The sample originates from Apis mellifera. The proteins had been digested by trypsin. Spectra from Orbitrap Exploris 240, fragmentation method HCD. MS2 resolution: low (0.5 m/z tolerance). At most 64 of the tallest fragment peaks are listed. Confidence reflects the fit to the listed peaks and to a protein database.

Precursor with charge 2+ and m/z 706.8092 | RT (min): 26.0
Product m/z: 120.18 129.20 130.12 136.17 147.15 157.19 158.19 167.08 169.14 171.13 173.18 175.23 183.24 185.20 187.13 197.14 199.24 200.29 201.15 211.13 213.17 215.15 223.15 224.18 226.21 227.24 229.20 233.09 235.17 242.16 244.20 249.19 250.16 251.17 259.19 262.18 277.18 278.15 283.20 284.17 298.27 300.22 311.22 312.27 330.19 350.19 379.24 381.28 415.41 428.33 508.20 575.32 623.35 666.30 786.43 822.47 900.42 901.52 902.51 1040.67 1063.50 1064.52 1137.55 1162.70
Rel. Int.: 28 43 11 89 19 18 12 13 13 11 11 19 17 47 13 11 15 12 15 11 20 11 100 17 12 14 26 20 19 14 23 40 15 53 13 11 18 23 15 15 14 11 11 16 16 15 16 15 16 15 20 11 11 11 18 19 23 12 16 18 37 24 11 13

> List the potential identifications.
SYVYNYDEFGR
Posterior probability: 0.99

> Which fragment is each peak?
120.18 = imm. F, 136.17 = imm. Y, 157.19 = y1-H2O, 175.23 = y1, 215.15 = y2-NH3, 223.15 = a2, 233.09 = b2-H2O, 251.17 = b2, 312.27 = y5 2+, 350.19 = b3, 379.24 = y3, 508.20 = y4, 623.35 = y5, 786.43 = y6, 900.42 = y7, 901.52 = y7 isotope, 1063.50 = y8, 1064.52 = y8 isotope, 1162.70 = y9

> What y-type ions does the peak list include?
y1, y3, y4, y5, y6, y7, y8 and y9.

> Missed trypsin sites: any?
No missed cleavages.